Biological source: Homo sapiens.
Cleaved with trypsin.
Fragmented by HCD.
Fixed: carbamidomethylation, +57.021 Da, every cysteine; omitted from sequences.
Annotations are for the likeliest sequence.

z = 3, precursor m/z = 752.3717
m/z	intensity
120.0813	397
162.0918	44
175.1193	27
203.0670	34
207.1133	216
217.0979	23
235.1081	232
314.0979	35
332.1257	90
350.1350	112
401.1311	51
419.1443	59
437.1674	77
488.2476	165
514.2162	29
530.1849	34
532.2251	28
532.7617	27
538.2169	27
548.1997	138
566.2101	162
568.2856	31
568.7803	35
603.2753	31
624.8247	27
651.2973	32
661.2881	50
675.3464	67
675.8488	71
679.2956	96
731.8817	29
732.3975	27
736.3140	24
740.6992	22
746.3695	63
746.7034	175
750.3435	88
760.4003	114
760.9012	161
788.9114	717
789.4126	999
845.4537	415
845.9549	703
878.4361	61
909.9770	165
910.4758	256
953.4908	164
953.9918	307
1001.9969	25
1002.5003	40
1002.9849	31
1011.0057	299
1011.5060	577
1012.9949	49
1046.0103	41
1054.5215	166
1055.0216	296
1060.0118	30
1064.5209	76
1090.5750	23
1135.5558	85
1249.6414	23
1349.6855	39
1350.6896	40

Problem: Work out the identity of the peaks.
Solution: 120.0813 F immonium, 175.1193 y(1), 203.0670 int. SD, 207.1133 a(2), 217.0979 b(2)-H2O, 235.1081 b(2), 332.1257 b(3)-H2O, 350.1350 b(3), 419.1443 int. SDSE, 437.1674 b(4), 488.2476 y(4), 532.7617 y(8)++, 538.2169 a(5), 548.1997 b(5)-H2O, 566.2101 b(5), 568.2856 y(9)++, 603.2753 y(5), 624.8247 y(10)++, 651.2973 a(6), 661.2881 b(6)-H2O, 675.3464 y(11)++, 675.8488 y(11)++ isotope, 679.2956 b(6), 736.3140 b(7), 746.3695 precursor-H2O+++, 746.7034 precursor-NH3+++, 750.3435 y(6), 760.4003 y(13)++, 760.9012 y(13)++ isotope, 788.9114 y(14)++, 789.4126 y(14)++ isotope, 845.4537 y(15)++, 845.9549 y(15)++ isotope, 878.4361 y(7), 909.9770 y(16)++, 910.4758 y(16)++ isotope, 953.4908 y(17)++, 953.9918 y(17)++ isotope, 1001.9969 y(18)-H2O++, 1002.5003 y(18)-NH3++, 1011.0057 y(18)++, 1011.5060 y(18)++ isotope, 1046.0103 y(19)-NH3++, 1054.5215 y(19)++, 1055.0216 y(19)++ isotope, 1064.5209 y(8), 1135.5558 y(9), 1349.6855 y(11), 1350.6896 y(11) isotope

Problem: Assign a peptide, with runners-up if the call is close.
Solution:
1. FSDSEIGGITIAWKFDSPER [confident]

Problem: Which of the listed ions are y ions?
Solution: y1, y4, y5, y6, y7, y8, y9, y10, y11, y13, y14, y15, y16, y17, y18 and y19.

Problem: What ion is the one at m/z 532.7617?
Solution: You are looking at y(8)++ at m/z 532.7617, which corresponds to the last 8 residues (WKFDSPER), charge 2+.

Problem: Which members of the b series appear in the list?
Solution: b2, b3, b4, b5, b6 and b7.

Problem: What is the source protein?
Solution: Signal transducer and activator of transcription 5A (STAT5A, P42229), residues 619 to 638.